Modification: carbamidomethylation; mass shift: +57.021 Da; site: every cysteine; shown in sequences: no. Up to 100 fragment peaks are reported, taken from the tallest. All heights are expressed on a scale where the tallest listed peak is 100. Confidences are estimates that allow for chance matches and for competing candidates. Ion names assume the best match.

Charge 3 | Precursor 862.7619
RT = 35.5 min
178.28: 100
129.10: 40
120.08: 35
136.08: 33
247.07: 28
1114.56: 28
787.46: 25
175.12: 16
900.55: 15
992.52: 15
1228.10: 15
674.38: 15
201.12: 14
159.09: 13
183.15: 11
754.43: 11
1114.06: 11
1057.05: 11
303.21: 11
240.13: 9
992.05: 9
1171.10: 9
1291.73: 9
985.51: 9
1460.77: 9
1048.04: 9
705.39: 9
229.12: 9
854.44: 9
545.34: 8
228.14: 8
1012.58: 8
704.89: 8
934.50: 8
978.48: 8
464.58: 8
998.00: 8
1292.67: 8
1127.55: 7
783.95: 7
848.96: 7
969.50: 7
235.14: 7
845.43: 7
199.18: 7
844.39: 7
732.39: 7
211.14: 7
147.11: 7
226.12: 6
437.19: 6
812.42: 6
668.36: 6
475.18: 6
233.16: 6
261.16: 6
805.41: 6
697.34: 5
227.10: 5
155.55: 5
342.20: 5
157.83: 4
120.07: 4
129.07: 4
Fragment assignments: 120.08 is imm(F), 136.08 is imm(Y), 247.07 is b2, 1114.56 is y18++ 13C, 787.46 is y6, 175.12 is y1, 900.55 is y7, 1228.10 is y20++, 674.38 is y5, 1114.06 is y18++, 303.21 is y2, 1291.73 is y10, 1048.04 is y17-NH3++, 545.34 is y4, 934.50 is y15++, 783.95 is y12++, 475.18 is b4
Best match: MDIDEDTAEKFYEVLLELEKR (very high, 99%)
Formula: C114H180N26O40S
Precursor error: +2.6 ppm
Share of listed intensity explained: 36%
Bond coverage: 13 of 20
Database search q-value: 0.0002
Species: Mus musculus
Residues the ladder does not order: E5-D6, T7-E9, K10-F11, Y12-V14, L18-E19

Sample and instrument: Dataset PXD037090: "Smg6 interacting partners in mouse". Source species: Mus musculus. Experimental condition: material: chromatoid body from testis; genotype: Smg6 germ-cell conditional knockout (Ngn3-Cre); extract: DDX4 immunoprecipitation (chromatoid body isolation). Digestion of the proteins employed trypsin. The measurements used LTQ Orbitrap Elite as the mass spectrometer and HCD for fragmentation.